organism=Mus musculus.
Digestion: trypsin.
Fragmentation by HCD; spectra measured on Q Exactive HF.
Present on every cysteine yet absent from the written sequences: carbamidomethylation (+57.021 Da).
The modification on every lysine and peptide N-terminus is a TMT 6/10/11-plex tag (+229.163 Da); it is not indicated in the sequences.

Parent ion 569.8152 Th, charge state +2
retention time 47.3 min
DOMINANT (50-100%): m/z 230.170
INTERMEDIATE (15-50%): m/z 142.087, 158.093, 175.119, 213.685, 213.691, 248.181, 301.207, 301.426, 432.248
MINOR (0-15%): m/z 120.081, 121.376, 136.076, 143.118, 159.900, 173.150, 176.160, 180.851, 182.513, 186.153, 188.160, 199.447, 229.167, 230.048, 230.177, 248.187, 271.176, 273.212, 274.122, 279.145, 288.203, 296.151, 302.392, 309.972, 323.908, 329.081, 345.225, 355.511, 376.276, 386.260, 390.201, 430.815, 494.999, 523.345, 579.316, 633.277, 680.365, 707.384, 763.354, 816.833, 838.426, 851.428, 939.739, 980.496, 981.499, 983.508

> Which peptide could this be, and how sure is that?
- AMFTNGLR 99%

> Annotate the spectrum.
120.081 = imm. F, 158.093 = y1-NH3+, 175.119 = y1+, 230.170 = whole tag, 271.176 = y2-NH3+, 273.212 = a1+, 288.203 = y2+, 301.207 = b1+, 345.225 = y3+, 432.248 = b2+, 579.316 = b3+, 680.365 = b4+, 707.384 = y6+, 838.426 = y7+, 851.428 = b6+